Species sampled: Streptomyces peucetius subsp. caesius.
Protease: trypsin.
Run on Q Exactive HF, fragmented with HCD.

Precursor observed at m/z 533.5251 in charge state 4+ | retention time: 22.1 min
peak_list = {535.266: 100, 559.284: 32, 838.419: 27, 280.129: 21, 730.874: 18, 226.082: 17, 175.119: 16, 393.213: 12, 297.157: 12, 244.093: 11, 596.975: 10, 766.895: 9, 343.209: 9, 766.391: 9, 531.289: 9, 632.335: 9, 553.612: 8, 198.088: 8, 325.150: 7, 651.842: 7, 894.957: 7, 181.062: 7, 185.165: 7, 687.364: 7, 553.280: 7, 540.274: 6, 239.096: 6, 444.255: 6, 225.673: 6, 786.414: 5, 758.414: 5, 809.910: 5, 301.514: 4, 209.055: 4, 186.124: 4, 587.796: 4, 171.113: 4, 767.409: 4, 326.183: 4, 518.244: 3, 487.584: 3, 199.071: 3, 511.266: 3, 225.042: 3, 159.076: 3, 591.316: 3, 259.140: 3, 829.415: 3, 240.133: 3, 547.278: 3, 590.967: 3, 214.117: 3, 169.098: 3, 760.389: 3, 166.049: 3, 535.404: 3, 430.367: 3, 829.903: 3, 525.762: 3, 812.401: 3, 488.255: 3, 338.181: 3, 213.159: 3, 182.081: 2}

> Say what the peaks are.
175.119: y1 +R
343.209: y3 +PA
444.255: y4 +T
531.289: y5 +S
632.335: y6 +T
760.389: y7 +Q
587.796: y10++ +REE
651.842: y11++ +K
687.364: y12++ +A
730.874: y13++ +S
487.584: y13+++
766.391: y14++ +A
511.266: y14+++
809.910: y15++ +S
540.274: y15+++
838.419: y16++ +G
559.284: y16+++
596.975: y17+++ +I
244.093: b2 +EN
829.415: b9
326.183: y3-NH3
214.117: y4-NH3++
829.903: y16-NH3++
226.082: b2-H2O
325.150: b3-H2O
159.076: SA internal
169.098: PA internal
171.113: IG internal
185.165: VI-CO internal
213.159: VI internal
766.895: y14++ isotope

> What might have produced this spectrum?
- ENVIGSASAKREEQTSTPAR | confident, 99%

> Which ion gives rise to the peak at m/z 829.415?
Assignment for m/z 829.415: b9, i.e. the first 9 residues (ENVIGSASA), charge 1+.

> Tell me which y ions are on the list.
y1, y3, y4, y5, y6, y7, y10, y11, y12, y13, y14, y15, y16 and y17.

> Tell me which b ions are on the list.
b2 and b9.

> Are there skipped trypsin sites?
2, namely after K10 and R11.